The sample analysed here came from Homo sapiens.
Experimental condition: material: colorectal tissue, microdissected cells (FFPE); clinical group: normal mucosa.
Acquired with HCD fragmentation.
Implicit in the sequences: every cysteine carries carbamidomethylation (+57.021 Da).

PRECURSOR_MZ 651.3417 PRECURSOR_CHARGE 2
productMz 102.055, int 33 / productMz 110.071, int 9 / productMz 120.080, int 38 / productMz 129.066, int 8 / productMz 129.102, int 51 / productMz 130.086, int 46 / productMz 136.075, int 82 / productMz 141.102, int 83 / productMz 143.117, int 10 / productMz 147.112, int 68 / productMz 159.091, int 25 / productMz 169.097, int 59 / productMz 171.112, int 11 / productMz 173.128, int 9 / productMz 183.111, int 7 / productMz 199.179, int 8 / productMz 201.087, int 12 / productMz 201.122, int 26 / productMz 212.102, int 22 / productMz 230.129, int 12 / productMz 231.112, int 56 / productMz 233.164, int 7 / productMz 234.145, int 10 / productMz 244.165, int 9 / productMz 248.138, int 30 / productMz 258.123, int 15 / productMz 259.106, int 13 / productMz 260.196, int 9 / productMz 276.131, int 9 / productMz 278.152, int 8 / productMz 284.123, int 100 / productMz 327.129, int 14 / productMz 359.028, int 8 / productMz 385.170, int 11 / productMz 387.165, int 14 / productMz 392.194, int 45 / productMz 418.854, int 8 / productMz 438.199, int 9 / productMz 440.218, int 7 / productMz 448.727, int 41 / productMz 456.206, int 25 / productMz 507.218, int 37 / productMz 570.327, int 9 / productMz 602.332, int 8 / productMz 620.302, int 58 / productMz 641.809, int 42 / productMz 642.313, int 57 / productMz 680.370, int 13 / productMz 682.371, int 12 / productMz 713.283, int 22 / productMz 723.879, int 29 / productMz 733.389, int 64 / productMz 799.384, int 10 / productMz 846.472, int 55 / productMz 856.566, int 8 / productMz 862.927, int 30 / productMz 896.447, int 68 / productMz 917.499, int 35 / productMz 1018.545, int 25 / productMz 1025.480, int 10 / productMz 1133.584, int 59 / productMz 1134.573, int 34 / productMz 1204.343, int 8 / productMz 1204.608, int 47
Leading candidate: PADTALLLDNMK (99%)
Theoretical neutral mass: 1300.6697 Da | Explained intensity: 50% | Organism: Homo sapiens | Order taken from the database: none
Peak assignments: y1-H2O 129.102 | y1-NH3 130.086 | a2 141.102 | y1 147.112 | b2 169.097 | y2 278.152 | b3 284.123 | b4 385.170 | y3 392.194 | b5-H2O 438.199 | b5 456.206 | y4 507.218 | y5 620.302 | b7 682.371 | y6 733.389 | y7 846.472 | y8 917.499 | y9 1018.545 | y10 1133.584 | y11 1204.608